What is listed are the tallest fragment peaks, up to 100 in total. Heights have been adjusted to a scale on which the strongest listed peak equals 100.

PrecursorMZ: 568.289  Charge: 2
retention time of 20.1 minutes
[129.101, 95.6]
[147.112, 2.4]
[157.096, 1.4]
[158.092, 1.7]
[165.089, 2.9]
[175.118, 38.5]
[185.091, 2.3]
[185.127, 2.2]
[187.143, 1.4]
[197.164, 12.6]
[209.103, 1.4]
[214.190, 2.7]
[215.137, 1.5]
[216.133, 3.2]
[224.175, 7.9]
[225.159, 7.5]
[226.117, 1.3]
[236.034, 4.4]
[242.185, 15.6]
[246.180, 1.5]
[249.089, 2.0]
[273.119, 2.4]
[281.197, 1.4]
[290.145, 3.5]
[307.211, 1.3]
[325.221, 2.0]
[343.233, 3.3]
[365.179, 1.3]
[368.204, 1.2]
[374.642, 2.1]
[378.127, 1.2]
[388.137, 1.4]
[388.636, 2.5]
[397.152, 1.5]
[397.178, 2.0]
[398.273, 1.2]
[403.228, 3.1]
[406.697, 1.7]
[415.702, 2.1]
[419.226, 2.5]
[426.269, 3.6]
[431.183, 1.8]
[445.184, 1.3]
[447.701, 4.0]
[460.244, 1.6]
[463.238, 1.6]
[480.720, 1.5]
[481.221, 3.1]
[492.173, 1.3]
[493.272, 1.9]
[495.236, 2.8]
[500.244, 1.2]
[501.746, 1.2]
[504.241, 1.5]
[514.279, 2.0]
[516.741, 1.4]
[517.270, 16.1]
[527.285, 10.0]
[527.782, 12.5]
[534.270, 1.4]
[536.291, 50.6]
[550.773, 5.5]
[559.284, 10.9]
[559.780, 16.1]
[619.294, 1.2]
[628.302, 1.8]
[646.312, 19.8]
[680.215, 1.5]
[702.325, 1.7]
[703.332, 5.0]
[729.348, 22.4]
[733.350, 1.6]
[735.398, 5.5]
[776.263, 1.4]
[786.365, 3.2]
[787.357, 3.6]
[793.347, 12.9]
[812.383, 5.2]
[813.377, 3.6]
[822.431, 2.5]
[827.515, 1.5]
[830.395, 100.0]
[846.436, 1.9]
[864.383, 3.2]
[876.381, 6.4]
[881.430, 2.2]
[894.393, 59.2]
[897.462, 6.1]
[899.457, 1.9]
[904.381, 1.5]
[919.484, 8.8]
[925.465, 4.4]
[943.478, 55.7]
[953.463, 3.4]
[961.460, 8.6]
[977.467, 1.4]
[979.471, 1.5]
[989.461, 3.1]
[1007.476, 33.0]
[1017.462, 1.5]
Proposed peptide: KLTM(ox)ENIDR
Certainty: confident
Calculated monoisotopic mass: 1134.5703 Da | Matched intensity: 67% | Bonds covered: 8 of 8 | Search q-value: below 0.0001 | Observed mass: 1134.563 Da | Order taken from the database: none
Fragment assignments:
m/z 158.092: y1-17
m/z 175.118: y1
m/z 214.190: a2
m/z 224.175: b2-18
m/z 225.159: b2-17
m/z 242.185: b2
m/z 273.119: y2-17
m/z 290.145: y2
m/z 325.221: b3-18
m/z 343.233: b3
m/z 365.179: y6-64(2+)
m/z 397.178: y6(2+)
m/z 403.228: y3
m/z 415.702: y7-64(2+)
m/z 426.269: b4-64
m/z 447.701: y7(2+)
m/z 492.173: internal-TM(ox)EN
m/z 495.236: y8-18(2+)
m/z 500.244: y4-17
m/z 504.241: y8(2+)
m/z 517.270: y4
m/z 536.291: parent-64(2+)
m/z 559.284: parent-18(2+)
m/z 559.780: parent-17(2+)
m/z 628.302: y5-18
m/z 646.312: y5
m/z 729.348: y6-64
m/z 733.350: b6
m/z 793.347: y6
m/z 830.395: y7-64
m/z 846.436: b7
m/z 876.381: y7-18
m/z 894.393: y7
m/z 897.462: b8-64
m/z 943.478: y8-64
m/z 961.460: b8
m/z 989.461: y8-18
m/z 1007.476: y8

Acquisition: Sampled organism(s): Flavobacterium johnsoniae UW101. The peptides come from proteins digested with trypsin. The instrument used was Orbitrap Fusion Lumos.